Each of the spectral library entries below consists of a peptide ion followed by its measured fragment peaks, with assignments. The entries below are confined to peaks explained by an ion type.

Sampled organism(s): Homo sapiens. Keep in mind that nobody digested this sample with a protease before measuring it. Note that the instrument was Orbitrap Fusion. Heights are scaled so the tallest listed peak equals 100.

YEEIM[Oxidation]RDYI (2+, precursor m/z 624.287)
BEGIN PEAKS
[132.102, 4] (y1),
[136.076, 100] (imm Y),
[265.118, 50] (a2),
[293.114, 21] (b2),
[422.156, 6] (b3),
[566.303, 6] (y4),
[649.330, 14] (y5-CH4SO),
[713.329, 23] (y5),
[762.418, 27] (y6-CH4SO),
[826.408, 9] (y6),
[891.459, 78] (y7-CH4SO),
[955.451, 36] (y7),
[1020.503, 38] (y8-CH4SO),
[1084.493, 12] (y8)
END PEAKS
Match confidence: 99%

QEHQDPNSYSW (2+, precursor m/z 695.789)
BEGIN PEAKS
[110.072, 8] (imm H),
[136.076, 59] (imm Y),
[159.092, 21] (imm W),
[205.098, 84] (y1),
[223.109, 7] (internal SY-CO),
[251.103, 9] (internal SY),
[258.110, 4] (b2),
[266.126, 6] (internal HQ),
[281.127, 7] (internal PNS-H2O),
[292.130, 100] (y2),
[299.136, 9] (internal PNS),
[377.159, 9] (b3-H2O),
[378.141, 14] (b3-NH3),
[381.153, 33] (internal HQD),
[395.170, 23] (b3),
[460.185, 5] (b8-NH3++),
[506.201, 19] (b4-NH3),
[524.211, 6] (y4-H2O),
[584.737, 6] (b10-H2O++),
[620.243, 60] (b5-H2O),
[621.228, 92] (b5-NH3),
[638.253, 54] (b5),
[735.309, 9] (b6),
[831.340, 7] (b7-H2O),
[832.325, 12] (b7-NH3),
[849.354, 13] (b7),
[918.366, 81] (b8-H2O),
[936.383, 36] (b8),
[1071.448, 13] (a9),
[1081.436, 21] (b9-H2O),
[1099.457, 32] (b9),
[1168.475, 9] (b10-H2O),
[1186.482, 9] (b10)
END PEAKS
Match confidence: 99%

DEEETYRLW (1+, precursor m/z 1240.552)
BEGIN PEAKS
[374.119, 17] (b3),
[503.162, 19] (b4),
[586.202, 29] (b5-H2O),
[604.210, 24] (b5),
[738.400, 39] (y5),
[867.437, 21] (y6),
[923.376, 70] (b7),
[996.484, 25] (y7),
[1125.523, 100] (y8)
END PEAKS
Match confidence: 99%

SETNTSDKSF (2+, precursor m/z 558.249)
BEGIN PEAKS
[120.081, 33] (imm F),
[166.087, 24] (y1),
[189.087, 100] (a2),
[217.082, 88] (b2),
[253.118, 16] (y2),
[300.119, 14] (b3-H2O),
[313.151, 19] (internal SDK-H2O),
[317.146, 5] (internal TNT),
[318.132, 6] (b3),
[331.161, 16] (internal SDK),
[381.213, 25] (y3),
[418.193, 8] (internal SDKS),
[432.209, 5] (internal TSDK),
[496.239, 15] (y4),
[583.274, 24] (y5),
[666.312, 10] (y6-H2O),
[684.323, 37] (y6),
[798.364, 17] (y7),
[882.392, 8] (y8-NH3),
[899.413, 34] (y8)
END PEAKS
Match confidence: 99%